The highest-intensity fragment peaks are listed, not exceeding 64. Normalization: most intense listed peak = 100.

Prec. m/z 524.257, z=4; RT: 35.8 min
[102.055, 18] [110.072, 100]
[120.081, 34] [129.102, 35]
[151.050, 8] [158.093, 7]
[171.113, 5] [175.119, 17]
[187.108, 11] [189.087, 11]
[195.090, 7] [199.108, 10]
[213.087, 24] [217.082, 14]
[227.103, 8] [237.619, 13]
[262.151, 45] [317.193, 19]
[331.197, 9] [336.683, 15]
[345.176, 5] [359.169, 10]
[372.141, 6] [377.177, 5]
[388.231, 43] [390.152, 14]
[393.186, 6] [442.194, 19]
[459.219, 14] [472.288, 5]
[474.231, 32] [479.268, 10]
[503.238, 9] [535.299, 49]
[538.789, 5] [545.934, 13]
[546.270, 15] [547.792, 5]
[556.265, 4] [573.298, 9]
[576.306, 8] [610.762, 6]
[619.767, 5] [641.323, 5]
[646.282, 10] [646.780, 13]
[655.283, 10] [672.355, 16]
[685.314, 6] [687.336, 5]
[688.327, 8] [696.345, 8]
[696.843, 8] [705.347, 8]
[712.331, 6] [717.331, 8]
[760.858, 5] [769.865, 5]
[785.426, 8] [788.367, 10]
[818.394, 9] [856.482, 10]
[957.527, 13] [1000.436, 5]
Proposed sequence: KSENPEEEGHTALHFAAAR
Match probability: 99%
PTMs: none; Calculated monoisotopic mass: 2092.9926 Da; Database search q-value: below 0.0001; Species: Chlamydomonas reinhardtii; Observed mass: 2092.999 Da; Residues whose order the peaks leave open: K1-E3
Peaks accounted for: imm H (110.072), y5 (535.299), y4 (388.231), imm F (120.081), y3 (317.193), b4-NH3 (442.194), imm E (102.055), y1 (175.119), y6 (672.355), y15+++ M+1 (546.270), y6++ (336.683), b4 (459.219), int. SE (217.082), y15+++ (545.934), b12-NH3++ (646.780), y9 (957.527), int. SE-CO (189.087), y8 (856.482), b2-NH3 (199.108), b12++ (655.283), b12-H2O++ (646.282), y9++ (479.268), y15++ (818.394), y11++ (576.306), y13++ (705.347), y13-NH3++ (696.843), y13-H2O++ (696.345), int. PE (227.103), int. GH (195.090), y1-NH3 (158.093), b6 (685.314), b11-H2O++ (610.762), y14++ (769.865), y14-H2O++ (760.858), b11++ (619.767), y10++ (547.792), b3 (345.176), y10-H2O++ (538.789), b5 (556.265)

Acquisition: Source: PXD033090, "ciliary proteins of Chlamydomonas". Taxon: Chlamydomonas reinhardtii. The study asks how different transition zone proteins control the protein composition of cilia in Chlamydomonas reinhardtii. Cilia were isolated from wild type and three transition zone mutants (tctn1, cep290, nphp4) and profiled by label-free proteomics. Recorded for this sample: strain: 21gr (CC-1690, mt+); genotype: wild type; material: cilia. The digest was prepared with trypsin. Instrument: Q Exactive HF; fragmentation: HCD.